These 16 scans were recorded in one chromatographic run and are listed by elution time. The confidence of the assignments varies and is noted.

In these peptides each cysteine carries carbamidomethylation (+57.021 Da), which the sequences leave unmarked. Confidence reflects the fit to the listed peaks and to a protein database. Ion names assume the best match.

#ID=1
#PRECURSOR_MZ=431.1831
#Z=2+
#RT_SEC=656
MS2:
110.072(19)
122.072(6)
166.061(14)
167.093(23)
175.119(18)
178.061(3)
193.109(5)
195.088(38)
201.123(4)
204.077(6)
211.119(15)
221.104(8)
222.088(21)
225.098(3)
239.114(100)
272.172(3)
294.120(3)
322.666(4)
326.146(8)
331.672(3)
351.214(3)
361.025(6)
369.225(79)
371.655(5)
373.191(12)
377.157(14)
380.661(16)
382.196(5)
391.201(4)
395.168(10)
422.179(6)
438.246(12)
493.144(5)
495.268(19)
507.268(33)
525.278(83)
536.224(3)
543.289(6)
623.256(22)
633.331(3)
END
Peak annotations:
m/z 110.072: imm H
m/z 175.119: y1
m/z 211.119: a2
m/z 221.104: b2-H2O
m/z 225.098: int(HS)
m/z 239.114: b2
m/z 272.172: y2
m/z 326.146: b3
m/z 331.672: y6-H3PO4 2+
m/z 351.214: y3-H2O
m/z 369.225: y3
m/z 371.655: y6-H2O 2+
m/z 380.661: y6 2+
m/z 382.196: precursor-H3PO4 2+
m/z 395.168: b4-H3PO4
m/z 422.179: precursor-H2O 2+
m/z 438.246: y4-H3PO4
m/z 493.144: b4
m/z 525.278: y5-H3PO4
m/z 536.224: y4
m/z 623.256: y5
Assignment: THSS[Phospho]PPR
Reliability: secure, 99%
Species: Homo sapiens
Neutral mass: 860.352 Da

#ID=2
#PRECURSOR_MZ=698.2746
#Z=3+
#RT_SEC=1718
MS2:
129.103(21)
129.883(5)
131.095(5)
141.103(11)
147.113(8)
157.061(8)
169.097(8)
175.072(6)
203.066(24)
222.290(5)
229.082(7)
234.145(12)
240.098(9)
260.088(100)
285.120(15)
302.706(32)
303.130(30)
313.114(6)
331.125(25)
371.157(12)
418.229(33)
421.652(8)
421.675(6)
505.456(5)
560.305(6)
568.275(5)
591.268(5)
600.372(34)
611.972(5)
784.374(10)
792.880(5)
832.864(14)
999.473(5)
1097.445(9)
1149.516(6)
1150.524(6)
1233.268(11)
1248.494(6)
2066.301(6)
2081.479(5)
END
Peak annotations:
m/z 129.103: y1-H2O
m/z 141.103: int(AP-CO)
m/z 147.113: y1
m/z 169.097: int(AP)
m/z 175.072: a2
m/z 203.066: b2
m/z 234.145: y2
m/z 260.088: b3
m/z 303.130: a4
m/z 313.114: b4-H2O
m/z 331.125: b4
m/z 418.229: y4
m/z 560.305: y6
m/z 832.864: y17-H3PO4 2+
m/z 999.473: y11-H3PO4
m/z 1097.445: y11
Assignment: SDGAPAS[Phospho]DSKPGS[Phospho]SEAAPSSK
Reliability: outside chance, 25%
Alternative assignments: SDGAPAS[Phospho]DSKPGSS[Phospho]EAAPSSK, outside chance, 20%; SDGAPASDS[Phospho]KPGS[Phospho]SEAAPSSK, outside chance, 20%; SDGAPASDS[Phospho]KPGSS[Phospho]EAAPSSK, outside chance, 20%
Species: Homo sapiens
Neutral mass: 2091.802 Da

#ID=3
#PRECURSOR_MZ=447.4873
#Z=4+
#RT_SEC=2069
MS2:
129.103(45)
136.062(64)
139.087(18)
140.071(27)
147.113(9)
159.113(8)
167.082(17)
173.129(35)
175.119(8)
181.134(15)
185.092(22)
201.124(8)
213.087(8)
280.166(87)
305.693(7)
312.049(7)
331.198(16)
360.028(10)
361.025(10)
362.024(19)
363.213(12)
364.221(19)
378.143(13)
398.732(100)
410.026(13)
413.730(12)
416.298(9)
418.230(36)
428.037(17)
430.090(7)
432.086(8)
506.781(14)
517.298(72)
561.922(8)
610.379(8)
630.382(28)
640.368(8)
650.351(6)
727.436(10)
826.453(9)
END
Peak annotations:
m/z 175.119: y1
m/z 213.087: b2-H2O
m/z 305.693: y5 2+
m/z 413.730: y7 2+
m/z 416.298: y3
m/z 506.781: y9 2+
m/z 610.379: y5
m/z 826.453: y7
Assignment: ETSLDTKSVSEGHLKR
Reliability: probable, 90%
Species: Homo sapiens
Neutral mass: 1785.920 Da

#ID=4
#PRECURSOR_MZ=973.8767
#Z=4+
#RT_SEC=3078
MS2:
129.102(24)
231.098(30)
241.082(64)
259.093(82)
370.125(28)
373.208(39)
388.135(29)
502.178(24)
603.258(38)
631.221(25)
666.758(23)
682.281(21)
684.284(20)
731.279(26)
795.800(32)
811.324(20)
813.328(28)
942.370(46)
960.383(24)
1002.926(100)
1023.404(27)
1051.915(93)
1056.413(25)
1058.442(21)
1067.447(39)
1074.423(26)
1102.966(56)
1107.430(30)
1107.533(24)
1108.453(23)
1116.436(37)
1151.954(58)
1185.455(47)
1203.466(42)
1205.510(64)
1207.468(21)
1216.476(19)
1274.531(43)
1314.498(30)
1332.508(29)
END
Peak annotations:
m/z 129.102: y1-H2O
m/z 231.098: a2
m/z 241.082: b2-H2O
m/z 259.093: b2
m/z 370.125: b3-H2O
m/z 373.208: y3
m/z 388.135: b3
m/z 603.258: y11 2+
m/z 666.758: b12 2+
m/z 682.281: y6
m/z 684.284: b6-H2O
m/z 731.279: b13 2+
m/z 795.800: b14 2+
m/z 811.324: y7
m/z 813.328: b7-H2O
m/z 942.370: b8-H2O
m/z 960.383: b8
m/z 1002.926: y19-H3PO4 2+
m/z 1023.404: y18 2+
m/z 1051.915: y19 2+
m/z 1056.413: b10-H2O
m/z 1067.447: y20-H3PO4 2+
m/z 1074.423: b10
m/z 1102.966: y21-H3PO4 2+
m/z 1107.533: y11-H3PO4
m/z 1108.453: y10
m/z 1116.436: y20 2+
m/z 1151.954: y21 2+
m/z 1185.455: b11-H2O
m/z 1203.466: b11
m/z 1205.510: y11
m/z 1207.468: y22-H2O 2+
m/z 1216.476: y22 2+
m/z 1274.531: y12-H3PO4
m/z 1314.498: b12-H2O
m/z 1332.508: b12
Assignment: EEEGKEEEGGEEEEAEGGEEETKS[Phospho]PPAEEAAS[Phospho]PEK
Reliability: probable, 95%
Species: Homo sapiens
Neutral mass: 3891.478 Da

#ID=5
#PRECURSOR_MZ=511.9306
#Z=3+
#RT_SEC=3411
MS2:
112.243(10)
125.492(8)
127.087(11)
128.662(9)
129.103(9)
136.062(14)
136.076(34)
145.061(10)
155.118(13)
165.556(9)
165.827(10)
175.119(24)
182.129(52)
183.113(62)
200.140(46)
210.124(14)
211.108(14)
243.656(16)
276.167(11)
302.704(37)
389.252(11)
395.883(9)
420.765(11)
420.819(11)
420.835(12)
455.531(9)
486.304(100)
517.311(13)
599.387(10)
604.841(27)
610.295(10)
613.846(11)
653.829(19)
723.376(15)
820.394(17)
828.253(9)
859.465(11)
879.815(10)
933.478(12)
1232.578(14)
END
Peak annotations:
m/z 175.119: y1
m/z 200.140: a2
m/z 210.124: b2-H2O
m/z 211.108: b2-NH3
m/z 243.656: y4 2+
m/z 276.167: y2
m/z 389.252: y3
m/z 486.304: y4
m/z 599.387: y5
m/z 604.841: y11-H3PO4 2+
m/z 653.829: y11 2+
Assignment: QVS[Phospho]GPERTIPITR
Reliability: probable, 85%
Alternative assignments: QVSGPERT[Phospho]IPITR, outside chance, 15%
Species: Homo sapiens
Neutral mass: 1532.770 Da

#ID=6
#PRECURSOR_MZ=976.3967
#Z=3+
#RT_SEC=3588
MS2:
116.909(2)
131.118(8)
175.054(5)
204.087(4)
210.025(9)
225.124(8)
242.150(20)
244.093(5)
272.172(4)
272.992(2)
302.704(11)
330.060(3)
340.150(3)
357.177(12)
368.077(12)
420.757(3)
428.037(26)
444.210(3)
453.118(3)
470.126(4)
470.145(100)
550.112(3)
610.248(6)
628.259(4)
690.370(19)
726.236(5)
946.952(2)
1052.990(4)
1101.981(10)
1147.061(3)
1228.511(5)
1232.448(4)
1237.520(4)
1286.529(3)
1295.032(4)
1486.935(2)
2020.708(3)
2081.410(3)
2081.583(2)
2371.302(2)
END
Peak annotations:
m/z 225.124: b2-NH3
m/z 242.150: b2
m/z 272.172: y2
m/z 340.150: b3-NH3
m/z 357.177: b3
m/z 444.210: b4
m/z 628.259: b6-H3PO4
m/z 690.370: y6
m/z 726.236: b6
Assignment: LQDSS[Phospho]DPDTGSEEEGSSRLS[Phospho]PPHSPR
Reliability: uncertain, 40%
Alternative assignments: LQDSS[Phospho]DPDTGSEEEGSS[Phospho]RLSPPHSPR, outside chance, 5%
Neutral mass: 2926.168 Da

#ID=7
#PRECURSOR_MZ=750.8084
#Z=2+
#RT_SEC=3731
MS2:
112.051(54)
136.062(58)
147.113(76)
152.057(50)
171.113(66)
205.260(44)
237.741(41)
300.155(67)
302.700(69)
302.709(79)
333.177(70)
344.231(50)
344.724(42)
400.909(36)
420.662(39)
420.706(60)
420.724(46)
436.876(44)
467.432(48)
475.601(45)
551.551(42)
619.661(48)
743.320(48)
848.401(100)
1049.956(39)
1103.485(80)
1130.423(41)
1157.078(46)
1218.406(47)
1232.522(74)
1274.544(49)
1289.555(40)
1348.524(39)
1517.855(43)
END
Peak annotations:
m/z 147.113: y1
m/z 171.113: b2
m/z 300.155: b3
m/z 333.177: y3
m/z 848.401: y8
m/z 1103.485: y11-H3PO4
m/z 1130.423: y10
m/z 1232.522: y12-H3PO4
m/z 1289.555: y13-H3PO4
Assignment: LGEAS[Phospho]DSELADADK
Reliability: probable, 95%
Species: Homo sapiens
Neutral mass: 1499.602 Da

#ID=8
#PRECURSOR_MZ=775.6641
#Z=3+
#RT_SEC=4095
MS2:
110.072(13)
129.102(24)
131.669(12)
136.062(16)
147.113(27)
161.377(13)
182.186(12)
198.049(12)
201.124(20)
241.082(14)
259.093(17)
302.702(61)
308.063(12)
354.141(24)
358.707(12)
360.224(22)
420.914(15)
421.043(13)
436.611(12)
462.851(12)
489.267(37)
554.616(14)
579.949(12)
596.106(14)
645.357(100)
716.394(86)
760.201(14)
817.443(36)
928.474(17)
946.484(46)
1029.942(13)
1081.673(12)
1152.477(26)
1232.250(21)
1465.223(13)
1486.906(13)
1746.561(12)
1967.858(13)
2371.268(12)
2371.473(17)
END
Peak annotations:
m/z 110.072: imm H
m/z 129.102: y1-H2O
m/z 147.113: y1
m/z 201.124: int(LS)
m/z 241.082: int(EE-H2O)
m/z 259.093: int(EE)
m/z 354.141: b3
m/z 360.224: y3
m/z 489.267: y4
m/z 645.357: y6
m/z 716.394: y7
m/z 817.443: y8
m/z 928.474: y9-H2O
m/z 946.484: y9
m/z 1152.477: b11-H3PO4
Assignment: SEHPESS[Phospho]LSSEEETAGVENVK
Reliability: outside chance, 30%
Alternative assignments: SEHPES[Phospho]SLSSEEETAGVENVK, outside chance, 25%; SEHPESSLS[Phospho]SEEETAGVENVK, outside chance, 20%; SEHPESSLSS[Phospho]EEETAGVENVK, outside chance, 15%
Species: Homo sapiens
Neutral mass: 2323.970 Da

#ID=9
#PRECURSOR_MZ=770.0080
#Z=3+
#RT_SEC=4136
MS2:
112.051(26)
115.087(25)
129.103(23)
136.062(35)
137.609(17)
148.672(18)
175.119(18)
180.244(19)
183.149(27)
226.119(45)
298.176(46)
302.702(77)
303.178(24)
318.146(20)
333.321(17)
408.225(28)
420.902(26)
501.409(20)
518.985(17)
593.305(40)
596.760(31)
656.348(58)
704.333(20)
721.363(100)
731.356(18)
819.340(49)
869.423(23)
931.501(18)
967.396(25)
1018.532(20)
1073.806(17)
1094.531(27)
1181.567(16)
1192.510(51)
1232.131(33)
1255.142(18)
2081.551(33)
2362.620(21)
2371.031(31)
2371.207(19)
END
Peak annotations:
m/z 175.119: y1
m/z 226.119: int(PQ)
m/z 298.176: int(PLS)
m/z 303.178: y2
m/z 408.225: b4-H3PO4
m/z 593.305: b6-H3PO4
m/z 596.760: y10 2+
m/z 656.348: y5
m/z 721.363: b7-H3PO4
m/z 819.340: b7
m/z 869.423: y8-H3PO4
m/z 931.501: b9-H3PO4
m/z 967.396: y8
m/z 1018.532: b10-H3PO4
m/z 1094.531: y10-H3PO4
m/z 1181.567: y11-H3PO4
m/z 1192.510: y10
Assignment: LS[Phospho]PQGQQPLSPQSGS[Phospho]PQQQR
Reliability: favoured, 80%
Alternative assignments: LS[Phospho]PQGQQPLSPQS[Phospho]GSPQQQR, outside chance, 10%
Species: Homo sapiens
Neutral mass: 2307.002 Da

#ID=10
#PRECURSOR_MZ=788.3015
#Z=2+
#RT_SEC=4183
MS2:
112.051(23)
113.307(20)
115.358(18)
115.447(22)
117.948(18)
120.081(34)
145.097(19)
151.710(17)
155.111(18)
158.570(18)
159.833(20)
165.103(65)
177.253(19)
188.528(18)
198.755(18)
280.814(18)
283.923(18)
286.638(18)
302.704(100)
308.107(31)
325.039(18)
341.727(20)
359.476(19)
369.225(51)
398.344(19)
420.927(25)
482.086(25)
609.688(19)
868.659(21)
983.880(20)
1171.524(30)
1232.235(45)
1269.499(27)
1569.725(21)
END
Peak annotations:
m/z 120.081: imm F
m/z 308.107: b2
m/z 369.225: y3
Assignment: FCSEGDCAIS[Phospho]PPR
Reliability: uncertain, 40%
Alternative assignments: FCS[Phospho]EGDCAISPPR, outside chance, 20%
Neutral mass: 1574.588 Da

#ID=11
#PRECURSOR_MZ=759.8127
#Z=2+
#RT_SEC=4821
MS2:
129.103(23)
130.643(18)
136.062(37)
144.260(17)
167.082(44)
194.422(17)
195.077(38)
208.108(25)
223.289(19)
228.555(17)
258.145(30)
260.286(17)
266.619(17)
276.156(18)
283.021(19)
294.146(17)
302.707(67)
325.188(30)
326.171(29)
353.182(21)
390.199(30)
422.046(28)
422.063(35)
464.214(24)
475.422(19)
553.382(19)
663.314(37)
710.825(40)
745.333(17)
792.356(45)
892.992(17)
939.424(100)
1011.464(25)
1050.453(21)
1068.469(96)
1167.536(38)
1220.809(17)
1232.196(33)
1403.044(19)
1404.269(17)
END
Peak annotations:
m/z 129.103: y1-H2O
m/z 258.145: y2-H2O
m/z 276.156: y2
m/z 326.171: int(PVE)
m/z 353.182: b4-H3PO4
m/z 390.199: y3
m/z 663.314: y5
m/z 710.825: precursor-H3PO4 2+
m/z 792.356: y6
m/z 939.424: y7
m/z 1050.453: y8-H2O
m/z 1068.469: y8
m/z 1167.536: y9
Assignment: SS[Phospho]PVEFECINEK
Reliability: favoured, 70%
Alternative assignments: S[Phospho]SPVEFECINEK, outside chance, 30%
Species: Homo sapiens
Neutral mass: 1517.611 Da

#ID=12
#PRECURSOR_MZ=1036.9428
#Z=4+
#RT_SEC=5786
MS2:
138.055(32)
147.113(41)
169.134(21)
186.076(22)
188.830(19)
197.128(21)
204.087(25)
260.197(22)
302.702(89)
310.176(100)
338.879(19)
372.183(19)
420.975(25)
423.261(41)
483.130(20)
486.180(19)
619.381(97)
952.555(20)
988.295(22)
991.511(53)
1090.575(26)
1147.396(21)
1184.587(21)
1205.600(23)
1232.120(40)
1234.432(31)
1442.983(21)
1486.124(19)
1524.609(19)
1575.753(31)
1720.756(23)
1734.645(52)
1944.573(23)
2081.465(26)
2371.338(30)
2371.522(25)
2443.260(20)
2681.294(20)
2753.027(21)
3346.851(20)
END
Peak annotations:
m/z 147.113: y1
m/z 169.134: int(PV-CO)
m/z 197.128: int(PV)
m/z 310.176: y2
m/z 423.261: y3
m/z 486.180: int(PTGDD)
m/z 619.381: y5
m/z 991.511: y8
m/z 1090.575: y9
m/z 1147.396: b10
m/z 1205.600: y10
m/z 1234.432: b11
m/z 1575.753: y14
m/z 1734.645: b17
Assignment: ICDGHGCEAM[Oxidation]SPSSSAAPVSSGLQS[Phospho]PTGDDVDEQPVIYK
Reliability: uncertain, 60%
Alternative assignments: ICDGHGCEAM[Oxidation]SPSSSAAPVS[Phospho]SGLQSPTGDDVDEQPVIYK, outside chance, 15%; ICDGHGCEAM[Oxidation]SPSSSAAPVSS[Phospho]GLQSPTGDDVDEQPVIYK, outside chance, 10%
Species: Homo sapiens
Neutral mass: 4143.742 Da

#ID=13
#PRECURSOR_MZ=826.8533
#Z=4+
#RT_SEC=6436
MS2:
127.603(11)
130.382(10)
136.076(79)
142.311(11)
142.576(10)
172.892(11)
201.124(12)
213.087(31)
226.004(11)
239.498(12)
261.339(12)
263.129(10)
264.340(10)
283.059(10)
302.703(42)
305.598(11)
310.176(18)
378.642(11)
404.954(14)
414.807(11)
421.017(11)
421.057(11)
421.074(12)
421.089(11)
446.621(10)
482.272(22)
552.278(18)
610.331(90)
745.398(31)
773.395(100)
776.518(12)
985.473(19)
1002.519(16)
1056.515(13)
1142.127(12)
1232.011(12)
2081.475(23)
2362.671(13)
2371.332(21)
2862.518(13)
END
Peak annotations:
m/z 136.076: imm Y
m/z 213.087: int(PD)
m/z 310.176: y2
m/z 482.272: b4
m/z 552.278: y5
m/z 610.331: b5
m/z 745.398: a6
m/z 773.395: b6
m/z 985.473: b8
m/z 1056.515: b9
Assignment: RPDIQYPDATDEDITSHMES[Phospho]EELNGAYK
Reliability: uncertain, 40%
Alternative assignments: RPDIQYPDATDEDITS[Phospho]HMESEELNGAYK, outside chance, 25%; RPDIQYPDATDEDIT[Phospho]SHMESEELNGAYK, outside chance, 15%; RPDIQYPDAT[Phospho]DEDITSHMESEELNGAYK, outside chance, 10%
Species: Homo sapiens
Neutral mass: 3303.384 Da

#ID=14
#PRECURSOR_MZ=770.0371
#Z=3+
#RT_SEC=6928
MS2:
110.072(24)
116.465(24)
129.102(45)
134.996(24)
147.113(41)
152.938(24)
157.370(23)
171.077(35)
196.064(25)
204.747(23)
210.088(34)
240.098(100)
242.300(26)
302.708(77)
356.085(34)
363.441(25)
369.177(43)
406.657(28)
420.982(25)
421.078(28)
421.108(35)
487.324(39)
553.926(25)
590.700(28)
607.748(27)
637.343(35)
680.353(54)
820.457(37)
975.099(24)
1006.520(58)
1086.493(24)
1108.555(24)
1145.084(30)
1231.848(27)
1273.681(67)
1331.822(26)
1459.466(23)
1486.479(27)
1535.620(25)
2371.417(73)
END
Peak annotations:
m/z 110.072: imm H
m/z 129.102: y1-H2O
m/z 147.113: y1
m/z 171.077: b2-H3PO4
m/z 356.085: b3
m/z 487.324: y4
m/z 637.343: y12 2+
m/z 680.353: int(PGKYPH)
m/z 820.457: y7
m/z 1006.520: y9
m/z 1273.681: y12
Assignment: S[Phospho]TSPGKYPHPGLADFADNLIK
Reliability: favoured, 65%
Alternative assignments: ST[Phospho]SPGKYPHPGLADFADNLIK, outside chance, 15%; STS[Phospho]PGKYPHPGLADFADNLIK, outside chance, 10%
Species: Homo sapiens
Neutral mass: 2307.089 Da

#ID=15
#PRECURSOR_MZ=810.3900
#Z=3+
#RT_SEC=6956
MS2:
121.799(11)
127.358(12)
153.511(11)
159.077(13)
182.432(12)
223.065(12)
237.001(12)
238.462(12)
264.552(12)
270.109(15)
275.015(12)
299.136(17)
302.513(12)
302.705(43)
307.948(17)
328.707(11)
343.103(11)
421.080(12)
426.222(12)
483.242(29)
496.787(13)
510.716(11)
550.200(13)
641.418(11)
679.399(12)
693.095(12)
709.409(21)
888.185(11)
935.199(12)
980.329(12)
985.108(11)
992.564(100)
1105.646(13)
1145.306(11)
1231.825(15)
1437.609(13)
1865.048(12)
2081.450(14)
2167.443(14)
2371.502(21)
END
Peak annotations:
m/z 159.077: b2
m/z 299.136: b4-H3PO4
m/z 426.222: y4
m/z 483.242: y5
m/z 496.787: y10 2+
m/z 709.409: y7
m/z 992.564: y10
m/z 1105.646: y11
m/z 1437.609: b13
Assignment: SAS[Phospho]AEAANEIHYIPSVLIGGHGR
Reliability: favoured, 70%
Alternative assignments: SASAEAANEIHY[Phospho]IPSVLIGGHGR, outside chance, 10%; S[Phospho]ASAEAANEIHYIPSVLIGGHGR, outside chance, 5%
Species: Homo sapiens
Neutral mass: 2428.148 Da

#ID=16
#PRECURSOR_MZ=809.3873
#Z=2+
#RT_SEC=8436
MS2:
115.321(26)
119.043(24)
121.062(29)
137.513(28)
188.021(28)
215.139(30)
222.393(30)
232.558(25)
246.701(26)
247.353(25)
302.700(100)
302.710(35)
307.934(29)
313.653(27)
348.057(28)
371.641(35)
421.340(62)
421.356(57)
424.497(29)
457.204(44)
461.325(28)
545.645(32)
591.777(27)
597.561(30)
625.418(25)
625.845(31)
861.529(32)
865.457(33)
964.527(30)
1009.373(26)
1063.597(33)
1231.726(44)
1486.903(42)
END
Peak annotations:
m/z 457.204: b6-H3PO4
m/z 865.457: y6
m/z 964.527: y7
m/z 1063.597: y8
Assignment: GSSGS[Phospho]VVVDLLYWR
Reliability: uncertain, 50%
Alternative assignments: GSS[Phospho]GSVVVDLLYWR, outside chance, 5%
Neutral mass: 1616.760 Da

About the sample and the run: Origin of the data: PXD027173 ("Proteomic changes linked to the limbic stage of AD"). The specimen is from Homo sapiens. Experimental condition: material: brain tissue, CA1 field of hippocampus; clinical group: Alzheimer's disease (Braak stage III-IV); extract: Fe(III)-IMAC phosphopeptide enrichment. The sample was digested using trypsin. Fragment spectra were generated by HCD and measured on Q Exactive HF.